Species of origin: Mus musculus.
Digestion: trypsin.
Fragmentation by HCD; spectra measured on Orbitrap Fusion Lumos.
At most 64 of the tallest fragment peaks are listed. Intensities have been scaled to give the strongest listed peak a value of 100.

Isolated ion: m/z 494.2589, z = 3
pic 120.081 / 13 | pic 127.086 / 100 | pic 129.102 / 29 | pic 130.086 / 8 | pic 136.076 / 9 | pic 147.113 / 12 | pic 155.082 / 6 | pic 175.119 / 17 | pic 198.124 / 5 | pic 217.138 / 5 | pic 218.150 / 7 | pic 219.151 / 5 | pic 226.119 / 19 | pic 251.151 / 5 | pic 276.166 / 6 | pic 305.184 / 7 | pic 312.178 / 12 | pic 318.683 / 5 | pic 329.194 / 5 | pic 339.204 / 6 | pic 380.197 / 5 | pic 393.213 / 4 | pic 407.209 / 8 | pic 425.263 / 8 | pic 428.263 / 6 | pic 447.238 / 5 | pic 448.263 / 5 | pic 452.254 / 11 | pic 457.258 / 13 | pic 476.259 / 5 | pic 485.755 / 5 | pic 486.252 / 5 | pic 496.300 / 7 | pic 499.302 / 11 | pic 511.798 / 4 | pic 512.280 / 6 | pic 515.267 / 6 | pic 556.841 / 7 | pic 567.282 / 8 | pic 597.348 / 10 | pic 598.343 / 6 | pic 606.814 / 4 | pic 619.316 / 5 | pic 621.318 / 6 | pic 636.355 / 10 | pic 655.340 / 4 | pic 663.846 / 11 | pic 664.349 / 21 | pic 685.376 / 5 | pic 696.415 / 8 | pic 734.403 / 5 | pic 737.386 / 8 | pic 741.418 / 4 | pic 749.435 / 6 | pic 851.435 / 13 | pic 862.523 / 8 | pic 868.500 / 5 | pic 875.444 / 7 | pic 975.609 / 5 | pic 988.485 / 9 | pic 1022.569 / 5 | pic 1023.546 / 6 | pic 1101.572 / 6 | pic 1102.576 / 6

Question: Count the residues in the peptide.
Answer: The peptide is 13 residues long.

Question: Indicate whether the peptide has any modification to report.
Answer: Yes, it bears carbamidomethylation on the N-terminus.

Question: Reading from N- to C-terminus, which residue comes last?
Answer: K (lysine).

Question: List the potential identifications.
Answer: (cam)-PPQLHNGLDFSAK (90%)

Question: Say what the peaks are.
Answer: y1 at 147.113; y2 at 218.150; y3 at 305.184; y4 at 452.254; y5 at 567.282; y7 at 737.386; y8 at 851.435; y9 at 988.485; y10 at 1101.572; y12++ at 663.846; b1 at 155.082; b3 at 380.197; b9++ at 515.267; y1-H2O at 129.102; y1-NH3 at 130.086; y11-NH3++ at 606.814; y12-NH3++ at 655.340; b4-NH3 at 476.259; a1 at 127.086; int PQ-CO at 198.124; int PQ at 226.119; int LH at 251.151; int PQL at 339.204; imm. F at 120.081; y10 M+1 at 1102.576

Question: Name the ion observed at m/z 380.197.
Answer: mz=380.197; ion=b3; description=the first 3 residues (PPQ), charge 1+

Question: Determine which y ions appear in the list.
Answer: y1, y2, y3, y4, y5, y7, y8, y9, y10 and y12.

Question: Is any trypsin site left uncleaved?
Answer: No.

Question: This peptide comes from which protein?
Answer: Phosphoenolpyruvate carboxykinase, cytosolic [GTP] (Pck1, Q9Z2V4), residues 2 to 14.